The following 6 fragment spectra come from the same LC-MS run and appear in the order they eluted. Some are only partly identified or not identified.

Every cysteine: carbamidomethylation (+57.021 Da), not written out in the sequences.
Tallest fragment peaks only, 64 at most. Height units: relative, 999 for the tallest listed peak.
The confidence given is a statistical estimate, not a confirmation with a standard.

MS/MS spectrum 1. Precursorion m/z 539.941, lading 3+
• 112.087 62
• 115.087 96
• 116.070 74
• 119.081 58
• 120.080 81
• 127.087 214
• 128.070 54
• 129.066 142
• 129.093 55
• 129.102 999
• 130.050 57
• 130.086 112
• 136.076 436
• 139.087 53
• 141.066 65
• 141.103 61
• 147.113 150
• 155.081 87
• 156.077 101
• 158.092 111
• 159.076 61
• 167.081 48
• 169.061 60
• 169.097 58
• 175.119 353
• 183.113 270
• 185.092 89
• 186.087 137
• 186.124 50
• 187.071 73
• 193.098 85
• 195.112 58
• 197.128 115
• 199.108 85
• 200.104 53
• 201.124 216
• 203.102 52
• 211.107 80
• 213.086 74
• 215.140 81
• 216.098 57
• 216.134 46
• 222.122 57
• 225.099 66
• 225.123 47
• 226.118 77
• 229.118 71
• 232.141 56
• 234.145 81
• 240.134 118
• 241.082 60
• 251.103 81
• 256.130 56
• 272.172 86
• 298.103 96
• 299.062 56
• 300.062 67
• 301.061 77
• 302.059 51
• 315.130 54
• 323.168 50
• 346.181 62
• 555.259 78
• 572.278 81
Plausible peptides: no reliable match

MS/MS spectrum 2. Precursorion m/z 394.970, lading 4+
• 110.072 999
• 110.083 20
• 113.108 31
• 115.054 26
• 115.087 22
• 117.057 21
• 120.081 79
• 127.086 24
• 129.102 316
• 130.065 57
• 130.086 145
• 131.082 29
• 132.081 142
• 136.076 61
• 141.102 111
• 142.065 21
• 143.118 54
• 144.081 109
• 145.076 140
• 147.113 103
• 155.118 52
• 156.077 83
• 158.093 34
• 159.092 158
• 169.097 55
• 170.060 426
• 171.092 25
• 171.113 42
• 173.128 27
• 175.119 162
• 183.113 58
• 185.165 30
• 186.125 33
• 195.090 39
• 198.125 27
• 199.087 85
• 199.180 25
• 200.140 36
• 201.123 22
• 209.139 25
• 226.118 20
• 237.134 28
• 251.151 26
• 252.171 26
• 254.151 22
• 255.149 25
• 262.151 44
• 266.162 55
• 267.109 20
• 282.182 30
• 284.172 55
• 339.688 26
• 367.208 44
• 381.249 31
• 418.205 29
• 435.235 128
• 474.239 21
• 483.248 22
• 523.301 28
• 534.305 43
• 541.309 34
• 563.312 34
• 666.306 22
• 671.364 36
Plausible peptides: not identified

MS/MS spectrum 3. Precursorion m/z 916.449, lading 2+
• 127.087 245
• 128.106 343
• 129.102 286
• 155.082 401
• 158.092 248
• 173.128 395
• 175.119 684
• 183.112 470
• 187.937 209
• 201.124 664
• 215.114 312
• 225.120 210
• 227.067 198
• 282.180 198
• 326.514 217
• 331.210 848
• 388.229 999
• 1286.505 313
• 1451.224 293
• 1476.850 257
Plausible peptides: no confident match

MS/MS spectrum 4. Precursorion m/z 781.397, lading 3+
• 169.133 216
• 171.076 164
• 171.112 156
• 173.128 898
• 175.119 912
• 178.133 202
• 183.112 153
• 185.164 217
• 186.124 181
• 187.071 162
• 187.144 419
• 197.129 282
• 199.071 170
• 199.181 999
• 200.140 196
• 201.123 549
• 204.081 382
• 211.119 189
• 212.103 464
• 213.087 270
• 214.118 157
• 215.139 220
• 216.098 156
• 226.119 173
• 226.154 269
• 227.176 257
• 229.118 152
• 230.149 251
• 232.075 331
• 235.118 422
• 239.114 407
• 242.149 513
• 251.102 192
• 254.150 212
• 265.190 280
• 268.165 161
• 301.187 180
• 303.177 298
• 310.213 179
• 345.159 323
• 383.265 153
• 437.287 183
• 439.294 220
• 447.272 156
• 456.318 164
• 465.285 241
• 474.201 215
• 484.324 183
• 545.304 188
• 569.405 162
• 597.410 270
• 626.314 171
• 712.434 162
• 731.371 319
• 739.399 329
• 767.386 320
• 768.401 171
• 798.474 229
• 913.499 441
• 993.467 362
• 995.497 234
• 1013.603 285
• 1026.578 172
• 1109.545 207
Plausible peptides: no peptide assigned

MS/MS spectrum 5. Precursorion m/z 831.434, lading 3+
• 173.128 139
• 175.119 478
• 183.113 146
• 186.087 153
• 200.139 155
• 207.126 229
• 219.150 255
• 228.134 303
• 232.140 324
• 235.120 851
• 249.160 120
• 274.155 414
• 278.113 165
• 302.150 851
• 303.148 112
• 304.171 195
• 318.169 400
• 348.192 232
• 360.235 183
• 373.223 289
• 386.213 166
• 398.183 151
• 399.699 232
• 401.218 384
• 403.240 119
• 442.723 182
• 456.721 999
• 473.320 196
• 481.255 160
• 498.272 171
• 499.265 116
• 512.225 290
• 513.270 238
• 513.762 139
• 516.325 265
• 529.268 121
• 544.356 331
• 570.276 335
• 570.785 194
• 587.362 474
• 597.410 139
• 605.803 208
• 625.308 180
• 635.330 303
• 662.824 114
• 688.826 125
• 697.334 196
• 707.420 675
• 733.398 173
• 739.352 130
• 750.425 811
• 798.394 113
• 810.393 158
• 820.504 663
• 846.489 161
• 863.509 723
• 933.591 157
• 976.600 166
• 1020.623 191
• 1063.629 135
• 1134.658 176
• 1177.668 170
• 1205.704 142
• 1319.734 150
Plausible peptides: not identified

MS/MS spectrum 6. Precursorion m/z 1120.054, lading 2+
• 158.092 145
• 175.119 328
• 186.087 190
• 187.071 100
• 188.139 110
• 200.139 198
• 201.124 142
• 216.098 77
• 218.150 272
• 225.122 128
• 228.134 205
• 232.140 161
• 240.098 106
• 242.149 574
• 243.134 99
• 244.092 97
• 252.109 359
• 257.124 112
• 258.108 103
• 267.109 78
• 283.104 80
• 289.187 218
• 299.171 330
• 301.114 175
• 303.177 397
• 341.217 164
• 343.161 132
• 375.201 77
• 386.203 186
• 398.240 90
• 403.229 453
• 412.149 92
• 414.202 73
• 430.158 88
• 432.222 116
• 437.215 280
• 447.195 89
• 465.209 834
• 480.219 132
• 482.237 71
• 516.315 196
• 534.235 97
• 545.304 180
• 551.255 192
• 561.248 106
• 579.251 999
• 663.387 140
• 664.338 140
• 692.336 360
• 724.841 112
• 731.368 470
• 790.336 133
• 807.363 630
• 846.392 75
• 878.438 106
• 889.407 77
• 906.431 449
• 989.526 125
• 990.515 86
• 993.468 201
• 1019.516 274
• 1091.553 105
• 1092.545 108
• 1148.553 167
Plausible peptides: no peptide assigned

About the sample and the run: Digestion enzyme: trypsin. Fragmented using HCD.